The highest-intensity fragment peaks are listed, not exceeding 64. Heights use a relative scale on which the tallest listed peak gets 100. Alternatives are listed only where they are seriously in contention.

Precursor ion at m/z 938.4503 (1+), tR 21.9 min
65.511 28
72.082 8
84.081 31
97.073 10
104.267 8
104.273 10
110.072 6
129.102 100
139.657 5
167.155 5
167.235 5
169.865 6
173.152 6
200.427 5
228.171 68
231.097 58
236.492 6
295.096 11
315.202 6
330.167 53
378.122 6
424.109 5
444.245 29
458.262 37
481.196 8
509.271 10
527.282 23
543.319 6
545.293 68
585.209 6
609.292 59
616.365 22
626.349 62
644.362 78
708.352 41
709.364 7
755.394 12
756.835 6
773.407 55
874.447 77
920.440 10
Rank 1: TEVKSVEM[+15.9949] (high)
Mods: oxidation on M8; Monoisotopic mass: 937.4426 Da; Precursor error: +0.4 ppm; Cleavages seen: 6 of 7; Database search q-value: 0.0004; Order not shown by the fragments: T1-E2
Fragment annotation: 295.096 [y_2] | 481.196 [y_4] | 609.292 [y_5] | 231.097 [b_2] | 330.167 [b_3] | 458.262 [b_4] | 545.293 [b_5] | 644.362 [b_6] | 773.407 [b_7] | 527.282 [b_5-H2O] | 626.349 [b_6-H2O] | 755.394 [b_7-H2O] | 616.365 [a_6] | 874.447 [parent-CH4SO] | 920.440 [parent-H2O] | 228.171 [internal VK] | 315.202 [internal VKS] | 444.245 [internal EVKS] | 72.082 [imm. V] | 84.081 [imm. K-NH3]

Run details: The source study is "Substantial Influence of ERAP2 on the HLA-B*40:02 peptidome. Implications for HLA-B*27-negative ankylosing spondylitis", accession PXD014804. Organism(s): Homo sapiens. Experimental condition: strain: HMy2.C1R transfected with HLA-B*40:02; material: B lymphoblastoid cells; extract: HLA class I-bound peptides (W6/32 immunoaffinity, acid elution). The spectra come from peptides that were not subjected to protease digestion. These are HCD spectra acquired on Q Exactive.